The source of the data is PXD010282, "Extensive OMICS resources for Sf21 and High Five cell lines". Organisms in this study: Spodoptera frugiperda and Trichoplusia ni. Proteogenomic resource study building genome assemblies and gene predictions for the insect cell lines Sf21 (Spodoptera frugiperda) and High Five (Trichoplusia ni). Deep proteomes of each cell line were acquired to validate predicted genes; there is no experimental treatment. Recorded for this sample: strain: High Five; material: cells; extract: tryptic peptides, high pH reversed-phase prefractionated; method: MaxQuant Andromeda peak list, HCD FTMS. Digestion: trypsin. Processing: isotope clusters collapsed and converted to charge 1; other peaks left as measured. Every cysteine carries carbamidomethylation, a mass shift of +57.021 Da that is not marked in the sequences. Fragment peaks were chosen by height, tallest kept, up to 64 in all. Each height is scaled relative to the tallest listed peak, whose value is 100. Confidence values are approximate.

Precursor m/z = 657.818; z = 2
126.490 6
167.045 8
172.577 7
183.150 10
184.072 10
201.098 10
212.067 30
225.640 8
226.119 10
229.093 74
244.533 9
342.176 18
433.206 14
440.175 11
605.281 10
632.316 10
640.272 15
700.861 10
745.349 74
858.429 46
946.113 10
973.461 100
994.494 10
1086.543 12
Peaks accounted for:
433.21 → y4
745.35 → y7
858.43 → y8
973.46 → y9
1086.54 → y10
229.09 → b2
342.18 → b3
212.07 → b2-17
440.18 → b4-17
201.10 → a2
226.12 → int. PQ
Peptide: NNLDISPQGDNK, 90%
Mods: none; Matched intensity: 76%; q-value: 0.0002